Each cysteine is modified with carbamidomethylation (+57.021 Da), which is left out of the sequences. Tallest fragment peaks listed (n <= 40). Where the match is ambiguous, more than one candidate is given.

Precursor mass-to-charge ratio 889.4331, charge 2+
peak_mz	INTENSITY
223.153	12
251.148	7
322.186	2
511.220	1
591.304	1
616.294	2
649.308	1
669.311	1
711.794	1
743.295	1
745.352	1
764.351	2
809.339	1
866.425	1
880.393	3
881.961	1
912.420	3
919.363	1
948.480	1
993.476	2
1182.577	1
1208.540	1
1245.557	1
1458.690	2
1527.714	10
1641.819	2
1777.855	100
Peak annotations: 322.186: y2, 912.420: y7, 1527.714: y12, 764.351: y12 2+, 251.148: b2, 866.425: b7, 223.153: a2, 616.294: int. PEFEI
Plausible peptides:
1) HIPEFEITYNPDFR (prob. 0.60)
Observed mass: 1776.852 Da

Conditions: The sample under study is from Flavobacterium johnsoniae. Digestion protease: trypsin. MS/MS acquired on timsTOF Pro.